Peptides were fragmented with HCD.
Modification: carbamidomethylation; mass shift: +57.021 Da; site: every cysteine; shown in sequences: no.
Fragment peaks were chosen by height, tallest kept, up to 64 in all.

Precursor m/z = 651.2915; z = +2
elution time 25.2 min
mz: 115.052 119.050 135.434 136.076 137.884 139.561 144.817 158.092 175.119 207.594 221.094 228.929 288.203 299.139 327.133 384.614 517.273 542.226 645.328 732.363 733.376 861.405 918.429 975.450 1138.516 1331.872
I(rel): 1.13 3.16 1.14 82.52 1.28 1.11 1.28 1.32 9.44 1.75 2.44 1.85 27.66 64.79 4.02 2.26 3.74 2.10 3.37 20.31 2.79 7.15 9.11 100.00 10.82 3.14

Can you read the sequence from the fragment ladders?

The precursor at m/z 651.2915 with charge 2+ has a neutral mass of 1300.568 Da.

Reading the y ions from the C-terminus, with water plus a proton (19.018) as the start:
y1 175.119: +156.101 = R
y2 288.203: +113.084 = L/I
y4 517.273: +229.070 = tentatively D + N, order unknown
y5 645.328: +128.055 = Q
y6 732.363: +87.035 = S
y7 861.405: +129.042 = E
y8 918.429: +57.024 = G
y9 975.450: +57.021 = G
y10 1138.516: +163.066 = Y
Mass difference, last y ion to MH+: 163.06 = Y

So far the sequence reads YYGGESQ<gap 229.070>LR, with masses in place of the unread parts. I and L are not distinguished.

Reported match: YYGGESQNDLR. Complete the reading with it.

- ND: calculated 229.070, observed 229.070
Calculated mass 1300.568 Da; observed 1300.568 Da.

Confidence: 99%
Ion assignments: int(GG) at 115.052, imm(Y) at 136.076, y1-NH3 at 158.092, y1 at 175.119, int(YG) at 221.094, y2 at 288.203, a2 at 299.139, b2 at 327.133, y4 at 517.273, y5 at 645.328, y6 at 732.363, y7 at 861.405, y8 at 918.429, y9 at 975.450, y10 at 1138.516